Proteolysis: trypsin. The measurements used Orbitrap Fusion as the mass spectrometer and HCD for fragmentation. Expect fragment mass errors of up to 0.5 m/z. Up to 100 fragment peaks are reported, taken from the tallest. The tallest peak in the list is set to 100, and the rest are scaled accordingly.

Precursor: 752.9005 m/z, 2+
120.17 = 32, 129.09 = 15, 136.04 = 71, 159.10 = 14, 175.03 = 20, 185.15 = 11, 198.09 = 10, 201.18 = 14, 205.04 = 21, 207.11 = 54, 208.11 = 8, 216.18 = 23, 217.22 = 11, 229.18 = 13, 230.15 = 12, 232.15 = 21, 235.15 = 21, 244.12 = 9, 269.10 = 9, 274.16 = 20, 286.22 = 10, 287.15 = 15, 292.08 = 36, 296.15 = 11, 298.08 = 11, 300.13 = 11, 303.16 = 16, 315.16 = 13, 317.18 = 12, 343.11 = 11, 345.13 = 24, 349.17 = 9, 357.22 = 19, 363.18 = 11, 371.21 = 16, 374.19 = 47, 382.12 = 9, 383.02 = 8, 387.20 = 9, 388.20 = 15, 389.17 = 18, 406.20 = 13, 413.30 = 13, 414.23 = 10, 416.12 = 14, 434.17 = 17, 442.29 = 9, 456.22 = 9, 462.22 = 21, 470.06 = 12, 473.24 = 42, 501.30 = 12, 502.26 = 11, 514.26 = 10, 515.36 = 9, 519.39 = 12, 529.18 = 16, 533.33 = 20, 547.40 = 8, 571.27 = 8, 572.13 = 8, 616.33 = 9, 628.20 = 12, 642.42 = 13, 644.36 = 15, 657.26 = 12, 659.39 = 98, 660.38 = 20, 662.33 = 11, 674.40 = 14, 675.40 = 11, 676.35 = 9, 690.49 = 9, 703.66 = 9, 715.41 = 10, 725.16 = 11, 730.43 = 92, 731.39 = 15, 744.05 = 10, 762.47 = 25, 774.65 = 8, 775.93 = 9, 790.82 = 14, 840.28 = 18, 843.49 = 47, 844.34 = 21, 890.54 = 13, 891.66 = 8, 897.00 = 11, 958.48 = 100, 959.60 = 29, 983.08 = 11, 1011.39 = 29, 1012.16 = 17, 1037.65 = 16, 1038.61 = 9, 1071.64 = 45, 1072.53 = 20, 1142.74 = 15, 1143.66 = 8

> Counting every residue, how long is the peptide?
The peptide has 15 residues.

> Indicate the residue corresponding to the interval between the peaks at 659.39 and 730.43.
gap=71.04; residue=alanine (A); residue mass=71.04

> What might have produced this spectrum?
- FGSAALDLAWVAAGR 0.99

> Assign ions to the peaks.
159.10 imm W, 175.03 y(1)+, 205.04 b(2)+, 232.15 y(2)+, 274.16 b(3)-H2O+, 292.08 b(3)+, 303.16 y(3)+, 345.13 b(4)-H2O+, 357.22 y(4)-NH3+, 363.18 b(4)+, 374.19 y(4)+, 406.20 a(5)+, 416.12 b(5)-H2O+, 434.17 b(5)+, 456.22 y(5)-NH3+, 473.24 y(5)+, 529.18 b(6)-H2O+, 547.40 b(6)+, 659.39 y(6)+, 660.38 y(6)+ iso1, 662.33 b(7)+, 730.43 y(7)+, 731.39 y(7)+ iso1, 744.05 prec-H2O++, 843.49 y(8)+, 844.34 y(8)+ iso1, 958.48 y(9)+, 959.60 y(9)+ iso1, 1071.64 y(10)+, 1072.53 y(10)+ iso1, 1142.74 y(11)+, 1143.66 y(11)+ iso1

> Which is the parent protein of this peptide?
Inositol-1-monophosphatase (HKX05_02190, A0A147J205, Sphingomonas sanguinis), residues 193 to 207 (shared; other genes: 2).